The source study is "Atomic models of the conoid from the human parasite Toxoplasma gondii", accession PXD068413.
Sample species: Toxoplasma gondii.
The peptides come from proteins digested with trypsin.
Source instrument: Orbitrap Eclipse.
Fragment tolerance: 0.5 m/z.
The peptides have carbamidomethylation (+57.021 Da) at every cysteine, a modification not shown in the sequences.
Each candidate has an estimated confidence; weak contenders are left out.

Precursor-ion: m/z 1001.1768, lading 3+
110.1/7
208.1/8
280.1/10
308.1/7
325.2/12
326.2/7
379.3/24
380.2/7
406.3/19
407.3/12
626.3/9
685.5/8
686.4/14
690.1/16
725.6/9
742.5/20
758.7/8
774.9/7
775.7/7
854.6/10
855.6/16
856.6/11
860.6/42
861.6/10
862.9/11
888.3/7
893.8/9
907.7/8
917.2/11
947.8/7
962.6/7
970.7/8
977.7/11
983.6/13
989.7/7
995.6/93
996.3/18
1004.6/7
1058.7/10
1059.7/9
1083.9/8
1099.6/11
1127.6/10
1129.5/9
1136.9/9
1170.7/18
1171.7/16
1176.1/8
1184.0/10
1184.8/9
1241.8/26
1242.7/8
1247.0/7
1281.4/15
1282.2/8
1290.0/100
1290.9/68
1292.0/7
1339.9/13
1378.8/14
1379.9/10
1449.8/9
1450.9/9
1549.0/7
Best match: QPVVPNNSNVYQIVAHAAEDLGPSASAPR (99%)
Modifications: none
Calculated monoisotopic mass: 3000.5053 Da
Precursor error: +1.1 ppm
Intensity explained: 55%
Protein: Serine-rich adhesin platelets domain-containing (TGME49_310970, S8EYB9)
Protein positions: 2490-2518
Organism: Toxoplasma gondii
Precursor neutral mass: 3000.509 Da
Stretches of unproven order: Q1-V3, P5-N7, N9-I13, P23-R29
Fragment assignments:
H immonium	110.1
b3	325.2
b4-H2O	406.3
y7	685.5
y14^2+	690.1
y15^2+	725.6
y8	742.5
y16^2+	774.9
y9	855.6
y9 13C	856.6
y25^3+	860.6
b17-H2O^2+	907.7
y10	970.7
precursor-H2O^3+	995.6
y21^2+	1083.9
y11	1099.6
y22^2+	1127.6
y12	1170.7
y12 13C	1171.7
y13	1241.8
y13 13C	1242.7
y25^2+	1290.0
y14	1378.8
y14 13C	1379.9
y15	1449.8
y15 13C	1450.9
y16	1549.0